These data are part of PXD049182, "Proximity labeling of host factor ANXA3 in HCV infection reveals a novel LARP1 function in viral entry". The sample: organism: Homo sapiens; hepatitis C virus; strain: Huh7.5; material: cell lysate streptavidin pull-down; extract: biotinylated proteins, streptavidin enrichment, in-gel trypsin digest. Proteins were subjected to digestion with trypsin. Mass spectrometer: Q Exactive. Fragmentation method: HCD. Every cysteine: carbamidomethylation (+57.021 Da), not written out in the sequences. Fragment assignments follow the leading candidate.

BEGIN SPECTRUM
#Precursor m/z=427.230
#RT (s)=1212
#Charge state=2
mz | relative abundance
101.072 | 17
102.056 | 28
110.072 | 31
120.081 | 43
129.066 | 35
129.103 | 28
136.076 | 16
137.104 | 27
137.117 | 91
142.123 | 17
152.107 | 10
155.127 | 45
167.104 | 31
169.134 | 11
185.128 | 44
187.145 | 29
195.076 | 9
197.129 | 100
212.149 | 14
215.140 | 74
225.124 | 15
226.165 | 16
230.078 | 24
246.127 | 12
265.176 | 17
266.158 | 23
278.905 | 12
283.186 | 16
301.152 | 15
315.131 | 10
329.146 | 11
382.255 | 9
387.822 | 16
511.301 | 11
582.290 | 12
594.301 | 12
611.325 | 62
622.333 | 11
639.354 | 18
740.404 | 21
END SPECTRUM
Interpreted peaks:
mz,ion
102.056,a1+
215.140,a2+
225.124,b2-H2O+
582.290,b7+
594.301,y7-NH3+
611.325,y7+
Sequences that fit:
1) ELGGPGAPR	0.90
Modified residues: none | Elemental formula: C36H60N12O12 | Bond coverage: 2 of 8 | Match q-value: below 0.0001 | Source protein: Neuronal acetylcholine receptor subunit alpha-4 (CHRNA4, P43681) | Position in protein: 2-10 | Neutral mass: 852.445 Da